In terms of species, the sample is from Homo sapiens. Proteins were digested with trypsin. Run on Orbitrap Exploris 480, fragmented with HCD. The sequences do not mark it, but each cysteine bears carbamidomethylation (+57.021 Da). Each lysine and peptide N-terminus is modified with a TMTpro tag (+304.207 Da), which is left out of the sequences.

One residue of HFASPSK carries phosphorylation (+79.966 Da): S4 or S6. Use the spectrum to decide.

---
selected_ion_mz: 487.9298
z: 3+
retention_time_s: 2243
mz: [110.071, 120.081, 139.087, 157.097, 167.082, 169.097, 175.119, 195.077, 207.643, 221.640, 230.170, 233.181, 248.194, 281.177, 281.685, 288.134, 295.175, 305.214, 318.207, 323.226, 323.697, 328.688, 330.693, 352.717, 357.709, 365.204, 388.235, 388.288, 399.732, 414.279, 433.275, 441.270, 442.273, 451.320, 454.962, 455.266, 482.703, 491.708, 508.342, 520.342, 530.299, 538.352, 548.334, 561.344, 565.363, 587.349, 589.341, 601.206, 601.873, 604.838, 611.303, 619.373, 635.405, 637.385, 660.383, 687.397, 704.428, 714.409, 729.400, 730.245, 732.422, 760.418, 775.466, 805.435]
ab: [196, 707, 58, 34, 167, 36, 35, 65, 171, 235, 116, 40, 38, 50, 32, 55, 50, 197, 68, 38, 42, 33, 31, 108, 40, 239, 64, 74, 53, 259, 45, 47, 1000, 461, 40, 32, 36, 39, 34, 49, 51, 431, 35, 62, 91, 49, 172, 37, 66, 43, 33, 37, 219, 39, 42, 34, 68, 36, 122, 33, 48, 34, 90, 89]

y3++ at 318.207, y2 at 538.352 and y3 at 635.405 can be explained by S4 but not by S6. S4 bears the modification, and the peptide is HFAS[+79.9663]PSK.

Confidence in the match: 0.99
Peak labels:
mz,ion
110.071,imm H
120.081,imm F
221.640,b1++
295.175,b2++
305.214,intact tag
318.207,y3++
330.693,b3++
352.717,y4-H3PO4++
365.204,b4-H3PO4++
388.235,y5-H3PO4++
414.279,a1
442.273,b1
451.320,y1
455.266,prec-H3PO4+++
520.342,y2-H2O
538.352,y2
561.344,a2
589.341,b2
635.405,y3
660.383,b3
704.428,y4-H3PO4
729.400,b4-H3PO4
775.466,y5-H3PO4